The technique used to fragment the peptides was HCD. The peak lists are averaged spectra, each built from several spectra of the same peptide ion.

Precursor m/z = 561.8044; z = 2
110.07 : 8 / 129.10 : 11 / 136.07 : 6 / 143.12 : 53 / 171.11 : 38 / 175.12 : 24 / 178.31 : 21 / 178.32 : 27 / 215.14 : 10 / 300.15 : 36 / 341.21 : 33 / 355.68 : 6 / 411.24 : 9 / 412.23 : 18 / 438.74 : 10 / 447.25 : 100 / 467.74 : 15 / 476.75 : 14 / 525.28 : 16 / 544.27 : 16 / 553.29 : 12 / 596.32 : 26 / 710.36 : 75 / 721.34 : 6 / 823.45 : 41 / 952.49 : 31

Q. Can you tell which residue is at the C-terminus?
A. Arginine, i.e. R.

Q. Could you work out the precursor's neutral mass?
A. A neutral mass of 1121.594 Da follows from (m/z − 1.00728) × 2.

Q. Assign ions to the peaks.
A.
mz,ion
175.12,y1
411.24,y3
525.28,y4
596.32,y5
710.36,y6
355.68,y6^2
823.45,y7
412.23,y7^2
952.49,y8
476.75,y8^2
171.11,b2
300.15,b3
467.74,y8-H2O^2
143.12,a2
553.29,precursor-NH3^2
110.07,Imm-H

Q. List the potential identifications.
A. GLEINANHVR - 0.99

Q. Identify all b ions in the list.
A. b2 and b3.

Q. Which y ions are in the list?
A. y1, y3, y4, y5, y6, y7 and y8.